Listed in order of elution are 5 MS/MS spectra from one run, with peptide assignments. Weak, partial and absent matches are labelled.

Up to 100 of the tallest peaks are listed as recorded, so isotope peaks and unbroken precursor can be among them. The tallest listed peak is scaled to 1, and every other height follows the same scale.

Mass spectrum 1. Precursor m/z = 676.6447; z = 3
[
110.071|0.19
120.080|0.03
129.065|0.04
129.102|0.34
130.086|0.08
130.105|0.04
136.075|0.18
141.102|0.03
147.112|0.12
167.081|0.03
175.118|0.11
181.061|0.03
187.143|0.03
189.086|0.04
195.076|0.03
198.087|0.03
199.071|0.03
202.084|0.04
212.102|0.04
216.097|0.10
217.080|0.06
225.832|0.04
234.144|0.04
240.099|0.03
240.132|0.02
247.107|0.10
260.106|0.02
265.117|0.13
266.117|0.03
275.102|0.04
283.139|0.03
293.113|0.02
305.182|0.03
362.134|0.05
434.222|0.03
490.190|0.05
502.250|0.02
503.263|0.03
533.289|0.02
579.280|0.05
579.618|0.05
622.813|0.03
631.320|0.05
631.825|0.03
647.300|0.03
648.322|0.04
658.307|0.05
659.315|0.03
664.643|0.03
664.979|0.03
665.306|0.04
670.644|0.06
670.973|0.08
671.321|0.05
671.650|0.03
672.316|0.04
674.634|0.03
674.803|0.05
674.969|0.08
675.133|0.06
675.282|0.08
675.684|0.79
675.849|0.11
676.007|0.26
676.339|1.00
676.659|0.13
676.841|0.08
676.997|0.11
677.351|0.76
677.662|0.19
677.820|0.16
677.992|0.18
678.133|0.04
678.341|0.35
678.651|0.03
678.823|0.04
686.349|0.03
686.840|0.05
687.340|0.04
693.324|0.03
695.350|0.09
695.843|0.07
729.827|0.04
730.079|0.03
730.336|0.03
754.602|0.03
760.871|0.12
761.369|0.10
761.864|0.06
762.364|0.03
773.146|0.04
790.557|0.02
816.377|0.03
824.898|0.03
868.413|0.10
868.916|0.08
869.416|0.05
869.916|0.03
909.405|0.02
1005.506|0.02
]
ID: EYSQMQQQN[Deamidated]TQKVEASK - 0.98
Marked peaks:
- 129.102: y1-H2O
- 130.086: y1-NH3
- 130.105: y1-H2O M+1
- 136.075: imm(Y)
- 147.112: y1
- 234.144: y2
- 265.117: a2
- 275.102: b2-H2O
- 293.113: b2
- 305.182: y3
- 362.134: b3-H2O
- 434.222: y4
- 490.190: b4-H2O
- 503.263: y9++
- 533.289: y5
- 579.280: y15+++
- 579.618: y15+++ M+1
- 622.813: y11-NH3++
- 631.320: y11++
- 631.825: y11++ M+1
- 670.644: p-H2O+++
- 670.973: p-H2O+++ M+1
- 686.349: y12-H2O++
- 686.840: y12-NH3++
- 687.340: y12-NH3++ M+1
- 695.350: y12++
- 760.871: y13++
- 761.369: y13++ M+1
- 761.864: y13++ M+2
- 762.364: y13++ M+3
- 824.898: y14++
- 868.413: y15++
- 868.916: y15++ M+1
- 869.416: y15++ M+2
- 869.916: y15++ M+3

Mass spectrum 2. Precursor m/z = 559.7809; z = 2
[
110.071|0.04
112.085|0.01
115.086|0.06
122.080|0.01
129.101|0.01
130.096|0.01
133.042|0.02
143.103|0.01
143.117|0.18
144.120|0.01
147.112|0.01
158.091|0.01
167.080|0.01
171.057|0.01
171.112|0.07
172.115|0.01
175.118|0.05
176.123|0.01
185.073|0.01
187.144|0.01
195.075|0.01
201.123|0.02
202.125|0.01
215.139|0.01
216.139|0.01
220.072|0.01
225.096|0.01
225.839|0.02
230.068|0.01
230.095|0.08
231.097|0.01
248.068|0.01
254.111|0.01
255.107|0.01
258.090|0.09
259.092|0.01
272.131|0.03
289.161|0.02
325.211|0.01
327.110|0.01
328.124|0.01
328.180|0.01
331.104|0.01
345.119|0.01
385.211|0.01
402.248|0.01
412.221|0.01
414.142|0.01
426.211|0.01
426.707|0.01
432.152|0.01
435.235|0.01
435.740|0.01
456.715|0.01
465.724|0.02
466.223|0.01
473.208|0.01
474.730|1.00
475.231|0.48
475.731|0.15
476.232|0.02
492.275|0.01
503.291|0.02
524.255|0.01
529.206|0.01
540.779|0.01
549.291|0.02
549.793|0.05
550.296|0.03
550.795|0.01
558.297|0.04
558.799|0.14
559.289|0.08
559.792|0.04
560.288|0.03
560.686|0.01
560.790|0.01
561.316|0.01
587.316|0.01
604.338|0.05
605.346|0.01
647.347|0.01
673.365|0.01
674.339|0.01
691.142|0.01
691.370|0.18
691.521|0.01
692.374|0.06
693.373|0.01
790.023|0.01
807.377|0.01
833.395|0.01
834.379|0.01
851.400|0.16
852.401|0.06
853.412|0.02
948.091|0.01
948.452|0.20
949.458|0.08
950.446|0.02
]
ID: AVPC[Carbamidomethyl]STTINR - 0.99
Marked peaks:
- 112.085: imm(R-NH3)
- 133.042: imm(C(cam))
- 143.117: a2
- 144.120: a2 M+1
- 158.091: y1-NH3
- 171.112: b2
- 172.115: b2 M+1
- 175.118: y1
- 176.123: y1 M+1
- 187.144: int. TI-CO
- 215.139: int. TI
- 220.072: int. C[Carbamidomethyl]S-CO
- 230.095: int. PC[Carbamidomethyl]-CO
- 231.097: int. PC[Carbamidomethyl]-CO M+1
- 248.068: int. C[Carbamidomethyl]S
- 258.090: int. PC[Carbamidomethyl]
- 259.092: int. PC[Carbamidomethyl] M+1
- 272.131: y2-NH3
- 289.161: y2
- 327.110: int. PC[Carbamidomethyl]S-H2O
- 345.119: int. PC[Carbamidomethyl]S
- 402.248: y3
- 465.724: y8-H2O++
- 466.223: y8-H2O++ M+1
- 474.730: y8++
- 475.231: y8++ M+1
- 475.731: y8++ M+2
- 476.232: y8++ M+3
- 503.291: y4
- 587.316: y5-NH3
- 604.338: y5
- 605.346: y5 M+1
- 673.365: y6-H2O
- 674.339: y6-NH3
- 691.370: y6
- 692.374: y6 M+1
- 693.373: y6 M+2
- 833.395: y7-H2O
- 834.379: y7-NH3
- 851.400: y7
- 852.401: y7 M+1
- 853.412: y7 M+2
- 948.452: y8
- 949.458: y8 M+1

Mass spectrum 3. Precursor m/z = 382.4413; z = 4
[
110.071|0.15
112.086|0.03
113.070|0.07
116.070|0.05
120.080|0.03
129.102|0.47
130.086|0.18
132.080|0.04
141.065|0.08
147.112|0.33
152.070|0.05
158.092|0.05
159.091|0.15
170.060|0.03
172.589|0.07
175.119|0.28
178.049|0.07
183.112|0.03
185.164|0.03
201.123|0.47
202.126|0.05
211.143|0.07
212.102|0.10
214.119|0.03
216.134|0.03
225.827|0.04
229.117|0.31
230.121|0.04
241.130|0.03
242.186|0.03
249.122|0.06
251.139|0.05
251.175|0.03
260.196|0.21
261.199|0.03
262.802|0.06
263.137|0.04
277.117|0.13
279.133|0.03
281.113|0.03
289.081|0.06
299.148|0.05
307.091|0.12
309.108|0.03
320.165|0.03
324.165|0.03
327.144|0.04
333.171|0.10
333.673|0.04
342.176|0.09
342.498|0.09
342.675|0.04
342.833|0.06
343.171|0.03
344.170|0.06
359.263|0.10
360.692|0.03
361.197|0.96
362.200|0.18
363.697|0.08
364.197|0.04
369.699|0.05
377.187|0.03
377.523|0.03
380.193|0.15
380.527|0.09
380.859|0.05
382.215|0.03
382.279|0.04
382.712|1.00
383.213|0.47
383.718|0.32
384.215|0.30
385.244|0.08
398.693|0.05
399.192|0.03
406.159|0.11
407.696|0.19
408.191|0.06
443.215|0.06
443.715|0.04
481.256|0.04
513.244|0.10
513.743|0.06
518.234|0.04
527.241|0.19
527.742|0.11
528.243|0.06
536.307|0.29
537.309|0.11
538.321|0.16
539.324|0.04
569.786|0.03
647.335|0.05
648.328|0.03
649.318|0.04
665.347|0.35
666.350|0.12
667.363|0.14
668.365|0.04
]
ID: no reliable match

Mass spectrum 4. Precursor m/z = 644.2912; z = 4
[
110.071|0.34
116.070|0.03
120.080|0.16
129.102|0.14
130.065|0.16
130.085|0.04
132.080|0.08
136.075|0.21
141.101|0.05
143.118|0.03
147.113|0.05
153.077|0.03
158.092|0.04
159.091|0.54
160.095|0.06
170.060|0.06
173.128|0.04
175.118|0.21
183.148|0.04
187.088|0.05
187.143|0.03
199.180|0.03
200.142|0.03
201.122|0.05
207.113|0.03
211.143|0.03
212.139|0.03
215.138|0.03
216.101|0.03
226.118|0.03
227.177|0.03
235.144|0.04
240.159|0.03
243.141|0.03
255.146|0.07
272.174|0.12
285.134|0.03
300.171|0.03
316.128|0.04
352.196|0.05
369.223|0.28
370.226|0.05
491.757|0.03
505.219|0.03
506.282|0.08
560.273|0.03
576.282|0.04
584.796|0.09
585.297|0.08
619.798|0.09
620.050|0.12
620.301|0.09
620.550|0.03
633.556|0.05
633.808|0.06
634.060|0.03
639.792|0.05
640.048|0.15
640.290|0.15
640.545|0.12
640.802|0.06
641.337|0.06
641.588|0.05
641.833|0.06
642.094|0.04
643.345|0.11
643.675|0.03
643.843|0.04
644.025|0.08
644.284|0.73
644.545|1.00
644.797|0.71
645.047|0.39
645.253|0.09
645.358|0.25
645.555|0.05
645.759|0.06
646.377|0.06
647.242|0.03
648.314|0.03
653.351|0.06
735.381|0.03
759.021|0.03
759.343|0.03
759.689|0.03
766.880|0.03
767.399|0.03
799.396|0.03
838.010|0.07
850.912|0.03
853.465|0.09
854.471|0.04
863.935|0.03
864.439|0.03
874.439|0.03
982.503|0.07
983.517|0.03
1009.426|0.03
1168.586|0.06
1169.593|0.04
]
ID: NKSHEGTS[Phospho]GEWIWESLFHPPR - 0.45; alternatively NKS[Phospho]HEGTSGEWIWESLFHPPR - 0.40; alternatively NKSHEGT[Phospho]SGEWIWESLFHPPR - 0.10
Marked peaks under the best match:
- 110.071: imm(H)
- 120.080: imm(F)
- 158.092: y1-NH3
- 159.091: imm(W)
- 160.095: imm(W) M+1
- 173.128: int. SL-CO
- 175.118: y1
- 201.122: int. SL
- 226.118: b2-NH3
- 243.141: b2
- 255.146: y2-NH3
- 272.174: y2
- 285.134: int. FH
- 300.171: int. WI
- 316.128: int. EW
- 352.196: y3-NH3
- 369.223: y3
- 370.226: y3 M+1
- 491.757: y8++
- 505.219: b10-H3PO4++
- 506.282: y4
- 576.282: y9-NH3++
- 584.796: y9++
- 585.297: y9++ M+1
- 619.798: p-H3PO4++++
- 620.050: p-H3PO4++++ M+1
- 620.301: p-H3PO4++++ M+2
- 620.550: p-H3PO4++++ M+3
- 639.792: p-H2O++++
- 640.048: p-H2O++++ M+1
- 641.337: y10++
- 641.833: y10++ M+1
- 647.242: b11++
- 653.351: y5
- 853.465: y7
- 854.471: y7 M+1
- 982.503: y8
- 1009.426: b10-H3PO4
- 1168.586: y9
- 1169.593: y9 M+1

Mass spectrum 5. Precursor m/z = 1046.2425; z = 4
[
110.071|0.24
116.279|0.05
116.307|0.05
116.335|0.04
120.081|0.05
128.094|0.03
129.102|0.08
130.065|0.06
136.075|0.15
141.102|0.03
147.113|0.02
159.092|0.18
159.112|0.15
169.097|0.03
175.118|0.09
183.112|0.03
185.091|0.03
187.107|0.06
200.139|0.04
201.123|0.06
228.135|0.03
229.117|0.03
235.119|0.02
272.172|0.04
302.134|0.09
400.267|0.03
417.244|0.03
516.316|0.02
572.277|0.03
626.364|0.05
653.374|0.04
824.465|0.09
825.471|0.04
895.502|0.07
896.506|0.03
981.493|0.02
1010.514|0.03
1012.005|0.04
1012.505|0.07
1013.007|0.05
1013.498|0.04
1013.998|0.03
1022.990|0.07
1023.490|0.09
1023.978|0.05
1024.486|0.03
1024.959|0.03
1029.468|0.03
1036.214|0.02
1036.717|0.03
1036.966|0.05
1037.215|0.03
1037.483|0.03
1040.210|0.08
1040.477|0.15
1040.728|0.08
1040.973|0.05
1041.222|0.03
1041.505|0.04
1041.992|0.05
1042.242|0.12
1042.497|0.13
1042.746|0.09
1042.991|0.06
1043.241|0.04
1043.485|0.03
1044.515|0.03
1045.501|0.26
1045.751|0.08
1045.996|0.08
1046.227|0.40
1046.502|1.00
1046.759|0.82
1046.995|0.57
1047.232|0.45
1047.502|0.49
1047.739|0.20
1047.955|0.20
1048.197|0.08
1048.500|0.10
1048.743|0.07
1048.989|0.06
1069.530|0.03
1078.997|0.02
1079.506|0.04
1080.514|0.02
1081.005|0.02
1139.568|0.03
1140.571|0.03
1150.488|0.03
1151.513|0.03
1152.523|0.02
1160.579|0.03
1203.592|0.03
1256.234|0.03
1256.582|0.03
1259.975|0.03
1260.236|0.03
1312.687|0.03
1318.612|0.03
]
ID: QVLLHWGYYPDSYDTWIPASEIEASVEDAPTPEKPR with a sodium ion in place of a proton (+21.982 Da) (unlocalised) - 0.40; alternatively something unlisted - 0.60
Marked peaks:
- 110.071: imm(H)
- 136.075: imm(Y)
- 159.092: imm(W)
- 175.118: y1
- 200.139: a2
- 228.135: b2
- 272.172: y2
- 400.267: y3
- 572.277: b9-NH3++
- 626.364: y5
- 824.465: y7
- 825.471: y7 M+1
- 895.502: y8
- 896.506: y8 M+1
- 1010.514: y9
- 1022.990: y19++
- 1023.490: y19++ M+1
- 1041.992: p-NH3++++
- 1042.242: p-NH3++++ M+1
- 1042.497: p-NH3++++ M+2
- 1042.746: p-NH3++++ M+3
- 1139.568: y10
- 1140.571: y10 M+1
- 1160.579: b9

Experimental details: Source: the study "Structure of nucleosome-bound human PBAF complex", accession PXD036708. The sample comes from Homo sapiens. Structural study of the recombinant 13-subunit human PBAF chromatin remodeling complex bound to an in vitro acetylated nucleosome in the ADP-BeF3 state. Cross-linking mass spectrometry of the PBAF-nucleosome complex supported cryo-EM model building; the three runs are repeat injections of one cross-linked sample. Sample details: strain: Expi293F; material: purified recombinant PBAF complex bound to acetylated nucleosome; treatment: DSS cross-linking with ADP-BeF3. The protease here was trypsin. Which instrument and fragmentation? Q Exactive and HCD.